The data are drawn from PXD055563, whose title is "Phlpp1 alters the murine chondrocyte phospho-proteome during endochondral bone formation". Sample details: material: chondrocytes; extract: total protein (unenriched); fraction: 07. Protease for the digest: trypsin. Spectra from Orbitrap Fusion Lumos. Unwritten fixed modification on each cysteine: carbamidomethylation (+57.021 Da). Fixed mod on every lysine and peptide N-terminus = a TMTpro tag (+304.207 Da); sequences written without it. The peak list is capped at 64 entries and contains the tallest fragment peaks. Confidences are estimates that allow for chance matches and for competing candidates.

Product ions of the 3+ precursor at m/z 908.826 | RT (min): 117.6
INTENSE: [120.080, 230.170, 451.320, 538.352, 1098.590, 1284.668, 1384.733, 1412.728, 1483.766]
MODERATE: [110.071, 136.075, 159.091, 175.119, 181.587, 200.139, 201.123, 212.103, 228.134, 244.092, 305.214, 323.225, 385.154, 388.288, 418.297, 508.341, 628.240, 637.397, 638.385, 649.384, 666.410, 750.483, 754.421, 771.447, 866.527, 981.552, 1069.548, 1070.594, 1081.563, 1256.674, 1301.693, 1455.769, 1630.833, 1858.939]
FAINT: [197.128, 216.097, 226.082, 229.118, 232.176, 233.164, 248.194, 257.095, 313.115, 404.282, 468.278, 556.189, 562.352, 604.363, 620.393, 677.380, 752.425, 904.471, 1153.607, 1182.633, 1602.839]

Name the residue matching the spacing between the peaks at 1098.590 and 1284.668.
Delta = 186.078; match: tryptophan (W) (residue mass 186.079).

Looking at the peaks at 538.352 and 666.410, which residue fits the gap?
Between the peaks lies a gap of 128.058, matching glutamine (Q), for which the residue mass is 128.059.

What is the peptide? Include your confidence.
RFYPTEWQAFIDSLQSK - confident

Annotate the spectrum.
- F immonium, 120.08
- Y immonium, 136.08
- W immonium, 159.09
- internal SL, 201.12
- internal QS, 216.10
- internal ID, 229.12
- intact tag, 305.21
- y1, 451.32
- y2, 538.35
- y3-NH3, 649.38
- y3, 666.41
- b3-NH3, 754.42
- b3, 771.45
- y5, 866.53
- y6, 981.55
- a6, 1070.59
- b6-NH3, 1081.56
- b6, 1098.59
- a7, 1256.67
- b7, 1284.67
- a8, 1384.73
- b8, 1412.73
- a9, 1455.77
- b9, 1483.77
- a10, 1602.84
- b10, 1630.83
- b12, 1858.94

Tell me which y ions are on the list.
y1, y2, y3, y5 and y6.

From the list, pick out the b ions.
b3, b6, b7, b8, b9, b10 and b12.